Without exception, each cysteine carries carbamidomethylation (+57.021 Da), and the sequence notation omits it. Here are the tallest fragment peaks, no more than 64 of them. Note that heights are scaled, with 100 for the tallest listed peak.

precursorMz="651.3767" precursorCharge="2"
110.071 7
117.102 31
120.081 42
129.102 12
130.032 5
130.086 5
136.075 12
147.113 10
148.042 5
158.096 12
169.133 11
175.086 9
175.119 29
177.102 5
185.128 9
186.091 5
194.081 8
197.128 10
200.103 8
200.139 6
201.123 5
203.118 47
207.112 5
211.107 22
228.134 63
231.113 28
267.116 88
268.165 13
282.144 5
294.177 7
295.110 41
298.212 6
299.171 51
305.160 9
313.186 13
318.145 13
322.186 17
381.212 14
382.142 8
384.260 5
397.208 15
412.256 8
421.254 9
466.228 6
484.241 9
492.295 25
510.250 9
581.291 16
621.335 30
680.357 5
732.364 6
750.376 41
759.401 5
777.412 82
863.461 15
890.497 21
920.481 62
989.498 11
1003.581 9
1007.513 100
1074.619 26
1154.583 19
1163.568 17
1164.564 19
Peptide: VQALLPVAESFK
Probability: 99%
Modified residues: none
Formula: C61H100N14O17
Calculated mass: 1300.7391 Da
Share of listed intensity explained: 38%
Cleavages seen: 10 of 11
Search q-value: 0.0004
Peak annotations:
- 120.081: immonium F
- 129.102: y1-H2O
- 130.086: y1-NH3
- 147.113: y1
- 200.139: a2
- 211.107: b2-NH3
- 228.134: b2
- 268.165: int(PVA)
- 282.144: b3-NH3
- 294.177: y2
- 298.212: int(ALL)
- 299.171: b3
- 313.186: int(QAL)
- 381.212: y3
- 384.260: a4
- 397.208: int(PVAE)
- 412.256: b4
- 484.241: int(PVAES)
- 510.250: y4
- 581.291: y5
- 680.357: y6
- 759.401: y7-H2O
- 777.412: y7
- 890.497: y8
- 1003.581: y9
- 1074.619: y10

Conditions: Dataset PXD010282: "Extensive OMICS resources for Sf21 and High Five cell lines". The study covers Spodoptera frugiperda and Trichoplusia ni. Conditions of this sample: strain: Sf21; material: cells; extract: tryptic peptides, high pH reversed-phase prefractionated; method: MaxQuant Andromeda peak list, HCD FTMS. The digesting enzyme was trypsin. Fragments with a clear isotope pattern were recalculated as singly charged ions.